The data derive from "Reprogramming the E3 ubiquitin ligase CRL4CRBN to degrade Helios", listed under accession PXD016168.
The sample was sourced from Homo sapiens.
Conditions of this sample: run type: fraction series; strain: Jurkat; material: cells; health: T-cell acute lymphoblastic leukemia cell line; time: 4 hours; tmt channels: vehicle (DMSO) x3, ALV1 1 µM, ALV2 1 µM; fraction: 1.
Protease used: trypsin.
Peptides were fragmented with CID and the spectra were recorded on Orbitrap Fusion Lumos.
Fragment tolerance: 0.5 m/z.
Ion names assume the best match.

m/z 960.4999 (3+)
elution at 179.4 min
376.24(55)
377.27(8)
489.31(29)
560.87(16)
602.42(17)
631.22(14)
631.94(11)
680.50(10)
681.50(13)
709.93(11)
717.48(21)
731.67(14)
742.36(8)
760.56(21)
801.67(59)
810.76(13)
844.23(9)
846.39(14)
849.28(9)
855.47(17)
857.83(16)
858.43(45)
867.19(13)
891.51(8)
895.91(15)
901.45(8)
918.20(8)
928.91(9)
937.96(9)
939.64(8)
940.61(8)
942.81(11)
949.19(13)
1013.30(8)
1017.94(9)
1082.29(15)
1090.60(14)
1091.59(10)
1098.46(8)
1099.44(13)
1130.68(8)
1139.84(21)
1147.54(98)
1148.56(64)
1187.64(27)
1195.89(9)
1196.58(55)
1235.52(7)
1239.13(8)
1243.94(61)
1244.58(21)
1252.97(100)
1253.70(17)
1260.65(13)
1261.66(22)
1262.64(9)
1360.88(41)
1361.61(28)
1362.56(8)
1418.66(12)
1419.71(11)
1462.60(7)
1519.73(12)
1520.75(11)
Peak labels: y1 376.24 | y2 489.31 | y3 602.42 | y4 717.48 | y5 846.39 | y7 1090.60 | y8 1147.54 | y9 1260.65 | y10 1361.61 | y11 1418.66 | y11^2+ 709.93 | y12 1519.73 | y12^2+ 760.56 | y14^2+ 891.51 | y16^2+ 1013.30 | b7 742.36 | b8 855.47 | b10 1098.46 | b11 1261.66 | b13^2+ 731.67 | b15^2+ 810.76 | b16^2+ 867.19 | b17^2+ 895.91 | b19^2+ 1017.94 | b20^2+ 1082.29 | b21^2+ 1139.84 | b23^2+ 1252.97 | b11-NH3 1244.58 | b11^2+ or y9^2+ 631.22 | b16-H2O^2+ or b16-NH3^2+ 858.43 | y1 iso1 377.27 | y7 iso1 1091.59 | y8 iso1 1148.56 | b11 iso1 1262.64 | y10 iso1 1362.56 | y11 iso1 1419.71 | y12 iso1 1520.75
Peptide call: RAEISNAIDQYVTGTIGEDEDLIK(+229.16)
Conf.: secure
Alternative assignments: none found
PTMs: a TMT 6/10/11-plex tag on K24 | Formula: C121[13C]4H204N31[15N]O45 | Calculated monoisotopic mass: 2878.4763 Da | Share of listed intensity explained: 63% | Bonds covered: 15 of 23 | From protein: Bifunctional purine biosynthesis protein ATIC (ATIC, P31939) | Location: 484-507 | Species: Homo sapiens | Order not shown by the fragments: R1-A7, D9-Q10, E18-D19